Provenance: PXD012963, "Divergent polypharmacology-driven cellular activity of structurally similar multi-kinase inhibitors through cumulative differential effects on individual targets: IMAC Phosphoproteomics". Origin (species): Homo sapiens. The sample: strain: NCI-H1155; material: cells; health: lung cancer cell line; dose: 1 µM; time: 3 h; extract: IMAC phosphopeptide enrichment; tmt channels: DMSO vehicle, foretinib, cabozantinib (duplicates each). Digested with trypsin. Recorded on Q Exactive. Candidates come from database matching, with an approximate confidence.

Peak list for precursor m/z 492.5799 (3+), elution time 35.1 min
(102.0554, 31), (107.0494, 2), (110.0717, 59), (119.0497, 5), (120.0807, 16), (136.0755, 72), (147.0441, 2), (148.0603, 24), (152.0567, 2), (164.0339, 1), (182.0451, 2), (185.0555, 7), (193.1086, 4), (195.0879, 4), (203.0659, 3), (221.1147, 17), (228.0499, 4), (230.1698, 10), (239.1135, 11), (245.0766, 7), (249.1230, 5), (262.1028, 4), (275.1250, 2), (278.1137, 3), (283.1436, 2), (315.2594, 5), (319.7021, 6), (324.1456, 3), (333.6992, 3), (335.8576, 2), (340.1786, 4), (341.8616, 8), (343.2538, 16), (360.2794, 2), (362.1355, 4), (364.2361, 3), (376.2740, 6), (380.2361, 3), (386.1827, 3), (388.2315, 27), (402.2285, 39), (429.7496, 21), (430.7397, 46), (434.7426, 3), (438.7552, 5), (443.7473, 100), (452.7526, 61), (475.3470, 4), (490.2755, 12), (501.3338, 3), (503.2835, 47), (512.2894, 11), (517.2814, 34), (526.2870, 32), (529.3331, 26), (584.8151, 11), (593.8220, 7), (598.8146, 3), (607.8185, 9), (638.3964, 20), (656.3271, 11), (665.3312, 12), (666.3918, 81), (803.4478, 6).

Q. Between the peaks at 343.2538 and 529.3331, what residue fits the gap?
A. The interval measures 186.0793 and matches tryptophan (W), residue mass 186.0793.

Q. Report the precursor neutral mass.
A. 1474.718 Da, from (m/z − 1.00728) × 3.

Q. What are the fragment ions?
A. 148.06: y1; 262.10: y2; 343.25: b1; 529.33: b2; 666.39: b3; 333.70: b3++; 803.45: b4; 402.23: b4++; 452.75: b5++; 526.29: b6++; 607.82: b7++; 245.08: y2-NH3; 443.75: b5-H2O++; 517.28: b6-H2O++; 598.81: b7-H2O++; 656.33: b8-NH3++; 315.26: a1; 501.33: a2; 638.40: a3; 239.11: int(HT); 249.12: int(TF); 275.13: int(HH); 278.11: int(YN); 324.15: int(WH); 386.18: int(HTF); 102.06: imm(E); 110.07: imm(H); 120.08: imm(F); 136.08: imm(Y); 230.17: whole tag

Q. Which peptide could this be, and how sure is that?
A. (tmt)-IWHHTFYNE
Confidence: very high
Also possible: none close

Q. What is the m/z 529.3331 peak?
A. You are looking at b2 at m/z 529.3331, which corresponds to the first 2 residues (IW), charge 1+.